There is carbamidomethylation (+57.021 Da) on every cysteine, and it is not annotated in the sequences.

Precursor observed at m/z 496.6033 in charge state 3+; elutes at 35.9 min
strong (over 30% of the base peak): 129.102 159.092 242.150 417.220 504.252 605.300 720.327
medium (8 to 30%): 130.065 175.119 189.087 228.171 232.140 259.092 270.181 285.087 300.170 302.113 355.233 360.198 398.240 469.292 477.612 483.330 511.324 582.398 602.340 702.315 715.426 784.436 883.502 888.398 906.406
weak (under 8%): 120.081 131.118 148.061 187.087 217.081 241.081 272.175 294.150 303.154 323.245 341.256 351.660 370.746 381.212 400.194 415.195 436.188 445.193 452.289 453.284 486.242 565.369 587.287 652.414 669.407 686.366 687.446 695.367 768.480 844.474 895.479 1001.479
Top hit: VKLQLWDTSGQGR (secure)
Mods: none
Formula: C65H106N20O20
Observed mass: 1486.788 Da
Stretches of unproven order: V1-K2, Q4-L5
Peak annotations: imm(W) (159.09), y1 (175.12), internal TS (189.09), internal DT (217.08), b2 (228.17), y2 (232.14), internal LQ (242.15), internal LW-CO (272.18), y6-H2O^2 (294.15), internal LW (300.17), internal WD (302.11), y6^2 (303.15), b3-H2O (323.25), b3 (341.26), y7-H2O^2 (351.66), internal LQL (355.23), y3 (360.20), y4-NH3 (400.19), internal LWD (415.20), y4 (417.22), y8-NH3^2 (445.19), b4-NH3 (452.29), internal KLQL (483.33), y5-H2O (486.24), y5 (504.25), b5-NH3 (565.37), b5 (582.40), y6-H2O (587.29), y6 (605.30), y7-H2O (702.32), y7 (720.33), b6 (768.48), b7 (883.50), y8-H2O (888.40), y8 (906.41), y9-H2O (1001.48)

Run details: Conditions of this sample: run type: standard. The technique used to fragment the peptides was HCD. The peptides are synthetic standards.